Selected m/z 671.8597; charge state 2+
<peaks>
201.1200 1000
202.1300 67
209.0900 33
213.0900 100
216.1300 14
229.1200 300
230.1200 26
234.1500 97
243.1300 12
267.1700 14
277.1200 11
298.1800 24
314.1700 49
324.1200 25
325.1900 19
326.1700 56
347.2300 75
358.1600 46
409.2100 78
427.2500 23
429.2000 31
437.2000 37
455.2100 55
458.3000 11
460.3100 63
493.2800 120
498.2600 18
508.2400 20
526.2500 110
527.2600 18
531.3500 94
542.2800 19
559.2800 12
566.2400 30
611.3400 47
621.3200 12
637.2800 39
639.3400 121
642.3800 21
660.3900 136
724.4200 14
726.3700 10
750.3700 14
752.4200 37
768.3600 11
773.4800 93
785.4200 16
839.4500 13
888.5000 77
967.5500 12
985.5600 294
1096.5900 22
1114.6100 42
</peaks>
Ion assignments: a2 at 201.12 | y2-H2O at 216.13 | b2 at 229.12 | int(IEA) at 314.17 | int(PDI) at 326.17 | y3 at 347.23 | b3 at 358.16 | int(DIEA) at 429.20 | b4-H2O at 437.20 | b4 at 455.21 | y4 at 460.31 | y9++ at 493.28 | int(PDIEA) at 526.25 | y5 at 531.35 | y6-H2O at 642.38 | y6 at 660.39 | y7 at 773.48 | y8 at 888.50 | y9-H2O at 967.55 | y9 at 985.56 | y10-H2O at 1096.59 | y10 at 1114.61
Putative peptide: DIEPDIEALLSK (0.99)
PTMs: none; Chemical formula: C59H99N13O22; Intensity explained: 73%; Bond coverage: 8 of 11; Termini: one end was not made by the enzyme

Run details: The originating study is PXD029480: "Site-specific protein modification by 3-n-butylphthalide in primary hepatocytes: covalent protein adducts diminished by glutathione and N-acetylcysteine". The sample analysed here came from Rattus norvegicus. Cleaved with trypsin. MS/MS acquired on Q Exactive HF-X.